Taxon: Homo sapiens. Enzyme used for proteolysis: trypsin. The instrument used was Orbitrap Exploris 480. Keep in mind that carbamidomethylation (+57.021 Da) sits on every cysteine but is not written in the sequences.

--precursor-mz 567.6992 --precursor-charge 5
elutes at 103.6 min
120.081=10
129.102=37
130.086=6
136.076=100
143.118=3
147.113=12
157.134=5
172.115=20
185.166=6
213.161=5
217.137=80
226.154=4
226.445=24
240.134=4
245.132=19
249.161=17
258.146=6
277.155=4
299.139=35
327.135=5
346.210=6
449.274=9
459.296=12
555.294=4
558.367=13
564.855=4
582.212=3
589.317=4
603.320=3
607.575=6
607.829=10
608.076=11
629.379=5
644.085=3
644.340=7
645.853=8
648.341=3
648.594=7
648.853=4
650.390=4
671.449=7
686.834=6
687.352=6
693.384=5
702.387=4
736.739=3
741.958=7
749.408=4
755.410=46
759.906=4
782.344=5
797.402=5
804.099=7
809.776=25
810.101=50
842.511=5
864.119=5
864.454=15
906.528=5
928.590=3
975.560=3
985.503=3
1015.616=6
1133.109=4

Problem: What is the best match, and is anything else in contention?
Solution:
1. MLYYGEEHELSPKEISEKLVLAQK 99%

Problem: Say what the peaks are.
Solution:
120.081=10 ?
129.102=37 y1-H2O
130.086=6 y1-NH3
136.076=100 immonium Y
143.118=3 ?
147.113=12 y1
157.134=5 ?
172.115=20 ?
185.166=6 LV-CO internal
213.161=5 LV internal
217.137=80 a2
226.154=4 PK internal
226.445=24 ?
240.134=4 ?
245.132=19 b2
249.161=17 LY-CO internal
258.146=6 y2-NH3
277.155=4 LY internal
299.139=35 YY-CO internal
327.135=5 YY internal
346.210=6 y3
449.274=9 ?
459.296=12 y4
555.294=4 ?
558.367=13 y5
564.855=4 y10++
582.212=3 ?
589.317=4 ?
603.320=3 ?
607.575=6 ?
607.829=10 ?
608.076=11 ?
629.379=5 y11++
644.085=3 ?
644.340=7 ?
645.853=8 ?
648.341=3 ?
648.594=7 ?
648.853=4 ?
650.390=4 ?
671.449=7 y6
686.834=6 ?
687.352=6 ?
693.384=5 y18+++
702.387=4 ?
736.739=3 ?
741.958=7 y13++
749.408=4 ?
755.410=46 y20+++
759.906=4 ?
782.344=5 ?
797.402=5 ?
804.099=7 ?
809.776=25 y21+++
810.101=50 ?
842.511=5 ?
864.119=5 y22+++
864.454=15 ?
906.528=5 y16++
928.590=3 y8
975.560=3 ?
985.503=3 ?
1015.616=6 y9
1133.109=4 ?

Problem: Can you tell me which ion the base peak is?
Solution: m/z 136.076, ion immonium Y, the immonium ion of tyrosine.

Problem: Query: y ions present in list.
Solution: y1, y3, y4, y5, y6, y8, y9, y10, y11, y13, y16, y18, y20, y21 and y22.